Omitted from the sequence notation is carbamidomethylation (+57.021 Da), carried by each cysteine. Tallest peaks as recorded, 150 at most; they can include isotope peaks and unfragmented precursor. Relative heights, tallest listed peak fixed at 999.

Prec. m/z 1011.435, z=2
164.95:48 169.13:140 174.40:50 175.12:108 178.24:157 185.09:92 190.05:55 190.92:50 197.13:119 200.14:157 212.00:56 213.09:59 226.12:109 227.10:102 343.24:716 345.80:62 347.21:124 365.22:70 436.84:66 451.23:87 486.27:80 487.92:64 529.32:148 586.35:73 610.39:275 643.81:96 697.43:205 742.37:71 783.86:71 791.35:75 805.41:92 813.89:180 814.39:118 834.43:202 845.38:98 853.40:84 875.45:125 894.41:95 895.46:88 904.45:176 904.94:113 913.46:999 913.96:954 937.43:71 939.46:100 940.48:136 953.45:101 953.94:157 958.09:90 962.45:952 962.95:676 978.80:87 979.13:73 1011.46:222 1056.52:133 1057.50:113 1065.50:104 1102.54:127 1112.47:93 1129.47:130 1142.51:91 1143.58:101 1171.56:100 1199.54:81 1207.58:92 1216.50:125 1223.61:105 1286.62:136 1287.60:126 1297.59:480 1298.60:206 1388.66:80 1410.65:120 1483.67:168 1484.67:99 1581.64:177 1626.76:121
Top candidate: AKFS[Phospho]IGS[Phospho]DEDDSPGLPVK, probability 99%
Modified residues: phosphorylation on S4 and phosphorylation on S7
Molecular formula: C81H130N20O36P2
Share of listed intensity explained: 33%
Bonds covered: 7 of 17
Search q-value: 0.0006
Protein: Anion exchange protein 3 (Slc4a3, P16283)
Location: 164-181
Taxon: Mus musculus
Peak assignments: 200.14 = b2+ | 343.24 = y3+ | 347.21 = b3+ | 365.22 = int(PGLP) | 529.32 = b5-H3PO4+ | 610.39 = y6+ | 697.43 = y7+ | 962.45 = p-H3PO4++ | 962.95 = p-H3PO4++ iso1 | 1056.52 = y10+ | 1171.56 = y11+ | 1297.59 = y13-H3PO4+ | 1298.60 = y13-H3PO4+ iso1

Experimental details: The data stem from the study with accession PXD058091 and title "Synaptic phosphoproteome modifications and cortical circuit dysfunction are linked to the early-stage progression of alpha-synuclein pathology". The sample comes from Mus musculus. Sample details: strain: C57; material: sensorimotor cortex homogenate; treatment: alpha-synuclein preformed fibrils; time: 3 months post-injection; extract: phosphopeptide enrichment (PolyMAC). Digestion was done with trypsin. Instrument = Orbitrap Fusion Lumos; fragmentation = HCD.